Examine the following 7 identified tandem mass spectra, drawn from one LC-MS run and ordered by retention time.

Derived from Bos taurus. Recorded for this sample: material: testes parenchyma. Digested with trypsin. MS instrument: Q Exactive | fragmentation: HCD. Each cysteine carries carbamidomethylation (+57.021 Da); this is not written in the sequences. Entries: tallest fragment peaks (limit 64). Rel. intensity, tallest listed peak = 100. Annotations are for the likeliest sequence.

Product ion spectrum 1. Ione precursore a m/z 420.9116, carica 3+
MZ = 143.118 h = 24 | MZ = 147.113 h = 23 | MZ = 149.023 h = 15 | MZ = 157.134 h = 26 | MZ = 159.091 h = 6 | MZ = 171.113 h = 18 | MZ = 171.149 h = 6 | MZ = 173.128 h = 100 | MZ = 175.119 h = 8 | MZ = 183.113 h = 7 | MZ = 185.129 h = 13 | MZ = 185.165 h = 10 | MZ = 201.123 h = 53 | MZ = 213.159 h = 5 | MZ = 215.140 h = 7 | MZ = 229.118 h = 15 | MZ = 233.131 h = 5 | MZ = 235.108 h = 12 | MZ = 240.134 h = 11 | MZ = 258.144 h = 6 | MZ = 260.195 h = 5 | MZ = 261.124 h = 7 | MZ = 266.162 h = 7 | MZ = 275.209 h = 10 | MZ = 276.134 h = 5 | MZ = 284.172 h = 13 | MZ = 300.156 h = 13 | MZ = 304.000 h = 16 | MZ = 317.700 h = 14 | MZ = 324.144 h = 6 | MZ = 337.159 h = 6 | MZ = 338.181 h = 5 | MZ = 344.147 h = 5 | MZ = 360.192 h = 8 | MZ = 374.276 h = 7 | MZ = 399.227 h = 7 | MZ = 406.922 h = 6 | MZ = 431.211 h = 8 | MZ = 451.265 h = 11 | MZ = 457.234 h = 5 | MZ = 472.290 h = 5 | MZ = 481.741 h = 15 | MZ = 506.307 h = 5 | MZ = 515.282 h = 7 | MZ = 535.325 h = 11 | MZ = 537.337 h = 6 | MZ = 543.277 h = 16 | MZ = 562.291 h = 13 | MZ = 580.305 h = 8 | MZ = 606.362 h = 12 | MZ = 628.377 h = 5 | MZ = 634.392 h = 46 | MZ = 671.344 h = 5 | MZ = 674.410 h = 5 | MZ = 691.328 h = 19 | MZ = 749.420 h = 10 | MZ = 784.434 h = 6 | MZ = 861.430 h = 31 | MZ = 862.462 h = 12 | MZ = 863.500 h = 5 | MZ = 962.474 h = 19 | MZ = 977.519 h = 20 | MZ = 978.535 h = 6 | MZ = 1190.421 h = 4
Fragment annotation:
143.118	a2
147.113	y1
171.113	b2
275.209	y2
300.156	internal ALD
317.700	y5²⁺
344.147	internal DLD
360.192	internal PYV
374.276	y3
399.227	b4
537.337	y4
634.392	y5
749.420	y6
977.519	y8
Peptide call: VALDLDPYVKK
ID confidence: 99%
Mods: none
Elemental formula: C59H97N13O17
Theoretical neutral mass: 1259.7125 Da
Precursor error: +0.3 ppm

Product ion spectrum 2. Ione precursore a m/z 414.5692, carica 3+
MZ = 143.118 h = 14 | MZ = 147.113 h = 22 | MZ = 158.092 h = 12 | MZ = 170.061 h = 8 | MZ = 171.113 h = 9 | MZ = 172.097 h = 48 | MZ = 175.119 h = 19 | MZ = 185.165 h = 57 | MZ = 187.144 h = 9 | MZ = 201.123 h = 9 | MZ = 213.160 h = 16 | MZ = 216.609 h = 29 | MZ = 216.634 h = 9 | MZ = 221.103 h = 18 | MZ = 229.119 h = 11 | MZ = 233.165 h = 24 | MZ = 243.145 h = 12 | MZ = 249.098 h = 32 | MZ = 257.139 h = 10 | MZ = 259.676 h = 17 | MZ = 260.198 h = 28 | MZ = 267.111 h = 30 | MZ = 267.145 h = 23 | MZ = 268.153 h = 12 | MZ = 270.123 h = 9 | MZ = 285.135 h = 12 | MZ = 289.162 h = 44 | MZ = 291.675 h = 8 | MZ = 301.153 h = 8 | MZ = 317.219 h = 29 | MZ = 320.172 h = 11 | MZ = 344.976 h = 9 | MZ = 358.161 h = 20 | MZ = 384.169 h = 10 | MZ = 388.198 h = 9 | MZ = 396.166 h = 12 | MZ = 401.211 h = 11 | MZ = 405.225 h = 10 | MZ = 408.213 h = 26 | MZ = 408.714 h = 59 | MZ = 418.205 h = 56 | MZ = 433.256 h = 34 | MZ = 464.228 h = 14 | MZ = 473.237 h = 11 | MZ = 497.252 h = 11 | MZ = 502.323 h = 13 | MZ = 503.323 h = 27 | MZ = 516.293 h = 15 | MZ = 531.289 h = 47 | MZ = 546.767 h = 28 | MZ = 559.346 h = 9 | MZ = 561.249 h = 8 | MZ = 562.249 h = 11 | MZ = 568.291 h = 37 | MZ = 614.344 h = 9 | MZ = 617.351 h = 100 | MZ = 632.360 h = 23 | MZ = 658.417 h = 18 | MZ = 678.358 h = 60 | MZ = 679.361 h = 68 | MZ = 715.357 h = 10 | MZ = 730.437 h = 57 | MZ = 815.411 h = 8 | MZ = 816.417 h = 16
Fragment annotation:
147.113	y1
260.198	y2
317.219	y3
320.172	b3-CH4SO
384.169	b3
433.256	b4-CH4SO
497.252	b4
503.323	y5
614.344	y6-H2O
632.360	y6
Peptide call: M(+15.99)VHLLESVGLK
ID confidence: 90%
Mods: oxidation on M1
Elemental formula: C55H96N14O16S
Theoretical neutral mass: 1240.6849 Da
Precursor error: +0.7 ppm

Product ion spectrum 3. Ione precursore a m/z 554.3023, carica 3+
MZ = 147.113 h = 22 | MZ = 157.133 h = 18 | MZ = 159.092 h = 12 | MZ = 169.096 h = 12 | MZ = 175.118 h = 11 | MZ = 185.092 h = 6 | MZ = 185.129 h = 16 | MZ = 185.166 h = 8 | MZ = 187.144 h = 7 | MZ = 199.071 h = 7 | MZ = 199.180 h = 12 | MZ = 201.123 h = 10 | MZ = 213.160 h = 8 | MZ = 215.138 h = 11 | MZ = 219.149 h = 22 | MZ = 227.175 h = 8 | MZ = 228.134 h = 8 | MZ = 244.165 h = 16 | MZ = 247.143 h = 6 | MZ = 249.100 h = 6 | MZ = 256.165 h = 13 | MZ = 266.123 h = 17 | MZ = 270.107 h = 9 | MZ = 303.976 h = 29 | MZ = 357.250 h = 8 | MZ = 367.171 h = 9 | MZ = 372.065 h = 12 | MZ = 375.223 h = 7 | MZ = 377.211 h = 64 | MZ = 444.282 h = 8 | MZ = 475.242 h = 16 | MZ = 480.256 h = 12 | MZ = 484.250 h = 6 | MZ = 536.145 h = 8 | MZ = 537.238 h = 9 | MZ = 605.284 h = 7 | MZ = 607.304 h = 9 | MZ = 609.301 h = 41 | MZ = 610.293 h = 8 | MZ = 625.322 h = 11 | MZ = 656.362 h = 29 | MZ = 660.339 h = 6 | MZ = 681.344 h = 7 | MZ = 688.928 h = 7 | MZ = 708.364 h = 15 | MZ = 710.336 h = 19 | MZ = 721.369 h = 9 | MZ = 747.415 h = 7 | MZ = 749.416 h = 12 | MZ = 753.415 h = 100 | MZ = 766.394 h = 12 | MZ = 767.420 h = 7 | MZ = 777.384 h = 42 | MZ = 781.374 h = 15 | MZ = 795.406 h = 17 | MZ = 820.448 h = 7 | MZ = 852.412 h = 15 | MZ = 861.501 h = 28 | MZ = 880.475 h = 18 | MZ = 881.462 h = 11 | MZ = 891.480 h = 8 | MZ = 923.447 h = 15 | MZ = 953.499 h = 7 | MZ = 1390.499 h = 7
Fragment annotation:
147.113	y1
185.092	internal SP
187.144	internal TL-CO
201.123	internal SL
215.138	internal TL
249.100	b2-NH3
266.123	b2
357.250	y3
367.171	b3
377.211	y7²⁺
444.282	y4
480.256	b4
609.301	b5
656.362	y6
708.364	b6
753.415	y7
777.384	b7-H2O
795.406	b7
Peptide call: HQTLEVSLPPDSPLK
ID confidence: 99%
Mods: none
Elemental formula: C74H121N19O24
Theoretical neutral mass: 1659.8832 Da
Precursor error: +1.1 ppm

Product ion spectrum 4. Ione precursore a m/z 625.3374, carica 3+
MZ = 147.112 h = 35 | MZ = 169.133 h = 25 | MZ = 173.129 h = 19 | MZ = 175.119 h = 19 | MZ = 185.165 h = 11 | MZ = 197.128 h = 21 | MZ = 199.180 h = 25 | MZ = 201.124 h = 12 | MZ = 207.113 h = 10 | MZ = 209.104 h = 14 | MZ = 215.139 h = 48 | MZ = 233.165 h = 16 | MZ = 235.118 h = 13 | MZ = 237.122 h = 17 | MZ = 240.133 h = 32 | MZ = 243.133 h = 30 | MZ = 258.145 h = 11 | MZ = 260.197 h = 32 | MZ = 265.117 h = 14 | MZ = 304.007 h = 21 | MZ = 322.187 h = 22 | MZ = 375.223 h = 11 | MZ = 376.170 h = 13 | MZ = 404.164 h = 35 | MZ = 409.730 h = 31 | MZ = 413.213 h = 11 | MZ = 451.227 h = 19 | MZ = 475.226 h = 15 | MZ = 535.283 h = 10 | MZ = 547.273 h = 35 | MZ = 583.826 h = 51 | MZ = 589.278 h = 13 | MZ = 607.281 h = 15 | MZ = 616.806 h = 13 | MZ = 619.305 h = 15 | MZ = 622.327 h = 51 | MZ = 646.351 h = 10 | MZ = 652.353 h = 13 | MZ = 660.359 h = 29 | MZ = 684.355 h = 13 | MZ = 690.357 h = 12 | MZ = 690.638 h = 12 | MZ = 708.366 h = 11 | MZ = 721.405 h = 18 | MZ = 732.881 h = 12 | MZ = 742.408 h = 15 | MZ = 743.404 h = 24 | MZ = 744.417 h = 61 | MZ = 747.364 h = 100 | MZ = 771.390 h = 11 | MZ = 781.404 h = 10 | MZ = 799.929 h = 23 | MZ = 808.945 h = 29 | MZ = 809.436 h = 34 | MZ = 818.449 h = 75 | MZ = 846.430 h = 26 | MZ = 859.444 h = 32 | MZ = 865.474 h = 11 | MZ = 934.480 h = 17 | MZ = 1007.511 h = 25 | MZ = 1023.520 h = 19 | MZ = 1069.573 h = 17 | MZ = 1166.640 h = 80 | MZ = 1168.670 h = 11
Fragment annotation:
147.112	y1
240.133	b3-H2O
258.145	b3
260.197	y2
322.187	internal LAH
375.223	y3
451.227	internal ELAH
547.273	y5
583.826	y11²⁺
652.353	y12²⁺
660.359	y6
690.357	b7-H2O
708.366	b7
744.417	y14²⁺
771.390	y7-NH3
799.929	y15-H2O²⁺
808.945	y15²⁺
859.444	y8
865.474	y16²⁺
1069.573	y10
1166.640	y11
Peptide call: GSLELAHPPIAQLGDDLK
ID confidence: 99%
Mods: none
Elemental formula: C83H136N22O27
Theoretical neutral mass: 1872.9945 Da
Precursor error: -2.2 ppm

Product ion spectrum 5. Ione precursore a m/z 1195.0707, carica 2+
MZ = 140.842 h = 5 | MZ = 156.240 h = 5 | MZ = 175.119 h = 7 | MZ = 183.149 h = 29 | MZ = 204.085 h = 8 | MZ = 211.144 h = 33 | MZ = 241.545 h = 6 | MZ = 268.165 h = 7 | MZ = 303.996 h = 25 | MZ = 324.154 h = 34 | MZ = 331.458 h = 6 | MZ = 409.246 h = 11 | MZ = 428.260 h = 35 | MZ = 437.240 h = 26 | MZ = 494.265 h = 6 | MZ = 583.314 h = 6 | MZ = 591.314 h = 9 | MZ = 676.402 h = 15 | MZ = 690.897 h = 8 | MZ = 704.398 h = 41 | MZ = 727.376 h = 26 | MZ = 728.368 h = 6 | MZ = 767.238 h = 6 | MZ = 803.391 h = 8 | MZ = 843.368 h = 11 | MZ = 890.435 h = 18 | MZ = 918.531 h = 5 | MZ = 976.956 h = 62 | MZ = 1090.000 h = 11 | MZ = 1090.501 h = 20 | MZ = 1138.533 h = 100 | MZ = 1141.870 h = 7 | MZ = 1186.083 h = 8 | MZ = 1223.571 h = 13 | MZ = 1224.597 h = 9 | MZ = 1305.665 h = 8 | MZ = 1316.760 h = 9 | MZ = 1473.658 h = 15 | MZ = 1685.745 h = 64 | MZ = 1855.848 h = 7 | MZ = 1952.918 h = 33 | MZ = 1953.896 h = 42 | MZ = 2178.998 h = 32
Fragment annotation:
175.119	y1
183.149	a2
211.144	b2
268.165	internal PGL
324.154	internal PPE
409.246	a4
428.260	y4
437.240	b4
591.314	b6
676.402	a7
704.398	b7
727.376	y7
843.368	y15²⁺
890.435	y8
976.956	y18²⁺
1090.000	y20²⁺
1090.501	y20²⁺ isotope
1138.533	y21²⁺
1473.658	y13
1685.745	y15
1855.848	y17
1952.918	y18
2178.998	y20
Peptide call: LPPEPGLPDSYGFEYPSDVGPR
ID confidence: 99%
Mods: none
Elemental formula: C110H157N25O35
Theoretical neutral mass: 2388.1274 Da
Precursor error: -0.2 ppm

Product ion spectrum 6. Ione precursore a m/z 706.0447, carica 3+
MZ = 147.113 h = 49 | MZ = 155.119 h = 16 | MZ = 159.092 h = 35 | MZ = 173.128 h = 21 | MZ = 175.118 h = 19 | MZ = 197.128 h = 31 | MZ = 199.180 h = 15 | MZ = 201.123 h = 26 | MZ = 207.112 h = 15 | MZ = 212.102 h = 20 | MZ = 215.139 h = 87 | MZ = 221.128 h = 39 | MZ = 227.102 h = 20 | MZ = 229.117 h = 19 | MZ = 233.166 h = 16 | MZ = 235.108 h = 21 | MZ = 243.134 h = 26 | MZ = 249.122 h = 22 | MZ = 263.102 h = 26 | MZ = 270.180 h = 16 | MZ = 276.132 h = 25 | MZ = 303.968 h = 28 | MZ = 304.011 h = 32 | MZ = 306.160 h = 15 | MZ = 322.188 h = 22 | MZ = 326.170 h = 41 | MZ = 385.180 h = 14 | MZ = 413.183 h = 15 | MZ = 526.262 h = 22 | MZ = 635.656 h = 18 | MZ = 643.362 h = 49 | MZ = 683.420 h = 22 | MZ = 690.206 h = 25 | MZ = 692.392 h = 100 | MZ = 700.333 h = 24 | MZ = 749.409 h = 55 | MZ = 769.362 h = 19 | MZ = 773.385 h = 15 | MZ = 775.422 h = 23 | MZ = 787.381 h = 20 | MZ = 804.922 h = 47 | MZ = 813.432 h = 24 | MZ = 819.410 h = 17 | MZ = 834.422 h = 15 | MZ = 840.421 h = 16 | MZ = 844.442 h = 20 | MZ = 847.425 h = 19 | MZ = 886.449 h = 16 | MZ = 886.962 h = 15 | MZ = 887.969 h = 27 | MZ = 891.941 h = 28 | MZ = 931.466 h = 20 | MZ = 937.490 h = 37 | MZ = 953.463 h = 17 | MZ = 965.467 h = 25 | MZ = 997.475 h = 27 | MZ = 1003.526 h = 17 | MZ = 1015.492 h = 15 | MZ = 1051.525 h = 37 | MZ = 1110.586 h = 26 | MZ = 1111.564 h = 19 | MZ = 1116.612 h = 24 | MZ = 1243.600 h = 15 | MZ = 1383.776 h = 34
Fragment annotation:
147.113	y1
215.139	a2
243.134	b2
326.170	b3-H2O
692.392	y12²⁺
749.409	y13²⁺
775.422	y6
804.922	y14-NH3²⁺
813.432	y14²⁺
886.962	y15²⁺
937.490	y16²⁺
1003.526	y8
1116.612	y9
1383.776	y12
Peptide call: ELTFQNPGLIEVKEELEK
ID confidence: 99%
Mods: none
Elemental formula: C95H154N22O32
Theoretical neutral mass: 2115.1100 Da
Precursor error: +1.1 ppm

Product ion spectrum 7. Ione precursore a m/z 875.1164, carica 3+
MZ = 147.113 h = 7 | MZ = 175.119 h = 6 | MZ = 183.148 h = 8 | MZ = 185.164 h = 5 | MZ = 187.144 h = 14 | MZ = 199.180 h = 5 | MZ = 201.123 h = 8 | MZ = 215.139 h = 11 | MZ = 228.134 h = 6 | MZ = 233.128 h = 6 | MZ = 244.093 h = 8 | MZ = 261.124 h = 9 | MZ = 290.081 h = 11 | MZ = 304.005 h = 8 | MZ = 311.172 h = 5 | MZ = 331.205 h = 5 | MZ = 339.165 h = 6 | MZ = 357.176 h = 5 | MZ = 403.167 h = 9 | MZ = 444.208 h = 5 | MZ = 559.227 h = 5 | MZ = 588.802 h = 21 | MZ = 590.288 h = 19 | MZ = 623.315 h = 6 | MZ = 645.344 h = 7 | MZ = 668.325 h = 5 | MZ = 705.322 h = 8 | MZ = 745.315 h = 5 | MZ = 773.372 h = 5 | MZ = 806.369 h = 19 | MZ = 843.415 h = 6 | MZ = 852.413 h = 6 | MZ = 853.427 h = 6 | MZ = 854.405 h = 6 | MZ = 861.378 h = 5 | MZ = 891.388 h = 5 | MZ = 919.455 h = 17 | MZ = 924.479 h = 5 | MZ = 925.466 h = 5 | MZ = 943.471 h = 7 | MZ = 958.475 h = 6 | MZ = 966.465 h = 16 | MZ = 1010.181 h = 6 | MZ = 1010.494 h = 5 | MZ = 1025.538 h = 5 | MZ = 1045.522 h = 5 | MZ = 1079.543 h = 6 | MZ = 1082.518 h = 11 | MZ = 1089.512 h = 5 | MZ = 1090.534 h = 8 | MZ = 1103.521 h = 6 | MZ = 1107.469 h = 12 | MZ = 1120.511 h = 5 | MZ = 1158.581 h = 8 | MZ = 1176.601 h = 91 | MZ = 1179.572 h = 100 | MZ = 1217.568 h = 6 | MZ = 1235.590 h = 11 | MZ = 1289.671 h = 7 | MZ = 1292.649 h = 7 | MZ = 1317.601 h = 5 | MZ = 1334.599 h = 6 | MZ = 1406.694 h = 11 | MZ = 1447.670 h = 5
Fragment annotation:
175.119	y1
187.144	a2
215.139	b2
331.205	y3
444.208	internal IDNT
588.802	y10²⁺
623.315	y5
645.344	y11²⁺
773.372	b7
852.413	y7
925.466	b9-H2O
943.471	b9
966.465	y8
1079.543	y9
1082.518	y19-NH3²⁺
1089.512	b10-NH3
1158.581	y10-H2O
1176.601	y10
1217.568	b11-H2O
1235.590	b11
1289.671	y11
1317.601	b12-NH3
Peptide call: TIIDNTDLGYEVLPINTQYEGVR
ID confidence: 99%
Mods: none
Elemental formula: C116H183N29O40
Theoretical neutral mass: 2622.3177 Da
Precursor error: +3.7 ppm
Probably co-isolated: CELSSSVQTDINLPYLTMDASGPK [z=3] - y1 147.113, b2 290.081, b3 403.167, y7 705.322, y8 806.369, b8 891.388, y9 919.455, y11 1179.572, y12 1292.649, y13 1406.694, b13 1447.670